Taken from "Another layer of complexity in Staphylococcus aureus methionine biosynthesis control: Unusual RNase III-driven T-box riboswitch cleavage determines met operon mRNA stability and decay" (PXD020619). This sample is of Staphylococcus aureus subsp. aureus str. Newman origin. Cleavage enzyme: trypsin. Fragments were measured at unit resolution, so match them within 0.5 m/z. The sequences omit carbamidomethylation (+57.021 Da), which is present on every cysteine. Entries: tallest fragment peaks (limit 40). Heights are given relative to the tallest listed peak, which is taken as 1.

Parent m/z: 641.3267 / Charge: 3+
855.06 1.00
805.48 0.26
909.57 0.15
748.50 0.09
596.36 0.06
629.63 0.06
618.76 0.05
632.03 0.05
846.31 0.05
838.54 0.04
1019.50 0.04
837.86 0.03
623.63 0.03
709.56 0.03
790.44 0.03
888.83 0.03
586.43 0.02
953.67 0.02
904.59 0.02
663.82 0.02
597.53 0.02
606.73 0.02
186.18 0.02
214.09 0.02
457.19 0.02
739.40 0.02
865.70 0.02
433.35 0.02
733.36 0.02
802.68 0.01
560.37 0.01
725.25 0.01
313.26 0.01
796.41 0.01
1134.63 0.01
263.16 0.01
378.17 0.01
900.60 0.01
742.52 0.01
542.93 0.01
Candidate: NVVNWEKVDELYNATK
Reliability: 99%
Competing matches: -
PTMs: none
Monoisotopic mass: 1920.9581 Da
Intensity explained: 67%
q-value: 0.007
Source protein: Superoxide dismutase [Mn/Fe] 1 (sodA, P0A0J1)
Species: Staphylococcus aureus
Neutral mass: 1920.958 Da
Ions assigned:
a2	186.18
b2	214.09
b3	313.26
b11++	663.82
y6	709.56
y12++	748.50
y13++	805.48
b14++	837.86
y7	838.54
y14++	855.06
b15++	888.83
y15++	904.59
y8	953.67